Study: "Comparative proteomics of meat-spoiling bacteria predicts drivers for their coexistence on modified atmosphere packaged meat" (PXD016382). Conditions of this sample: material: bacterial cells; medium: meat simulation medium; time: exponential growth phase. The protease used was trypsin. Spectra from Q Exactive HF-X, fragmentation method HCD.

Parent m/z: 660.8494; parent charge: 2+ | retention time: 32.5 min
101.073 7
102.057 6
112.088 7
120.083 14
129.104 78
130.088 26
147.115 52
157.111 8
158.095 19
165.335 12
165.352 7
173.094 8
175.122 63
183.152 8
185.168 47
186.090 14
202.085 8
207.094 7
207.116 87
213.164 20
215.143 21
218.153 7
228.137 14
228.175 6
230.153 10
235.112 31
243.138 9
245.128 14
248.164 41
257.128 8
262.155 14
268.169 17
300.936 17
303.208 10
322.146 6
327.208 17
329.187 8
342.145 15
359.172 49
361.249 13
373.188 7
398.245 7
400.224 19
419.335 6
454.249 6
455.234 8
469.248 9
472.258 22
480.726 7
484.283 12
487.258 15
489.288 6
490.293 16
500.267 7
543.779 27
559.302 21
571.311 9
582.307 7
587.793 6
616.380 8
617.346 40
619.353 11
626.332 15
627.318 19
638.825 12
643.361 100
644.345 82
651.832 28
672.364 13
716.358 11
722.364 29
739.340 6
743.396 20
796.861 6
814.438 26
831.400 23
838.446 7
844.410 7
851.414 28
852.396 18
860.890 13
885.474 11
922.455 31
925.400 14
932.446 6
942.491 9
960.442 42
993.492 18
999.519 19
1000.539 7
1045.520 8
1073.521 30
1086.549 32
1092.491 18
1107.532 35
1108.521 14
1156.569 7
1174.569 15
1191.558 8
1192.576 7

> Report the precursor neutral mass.
(m/z − 1.00728) × 2 = 1319.684 Da.

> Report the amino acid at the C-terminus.
Lysine (K).

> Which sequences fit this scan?
TRDLTEDELTK [strong]

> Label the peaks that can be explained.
{"147.115": "y1", "248.164": "y2", "361.249": "y3", "490.293": "y4", "373.188": "b3", "716.358": "b6", "831.400": "b7", "960.442": "b8", "480.726": "b8++", "1073.521": "b9", "1174.569": "b10", "587.793": "b10++", "129.104": "y1-H2O", "130.088": "y1-NH3", "230.153": "y2-H2O", "359.172": "y6-NH3++", "1045.520": "y9-H2O", "469.248": "b4-NH3", "1156.569": "b10-H2O", "932.446": "a8", "651.832": "prec-H2O++", "102.057": "immonium E", "112.088": "immonium R-NH3"}
Likely co-fragmented peptide: SFSGGAAATHMGVK, charge 2, m/z 660.83; its peaks: b2 235.112, y3 303.208, b3 322.146, y5 571.311, y7 743.396, y8 814.438, y9 885.474, y10 942.491, y11 999.519, y12 1086.549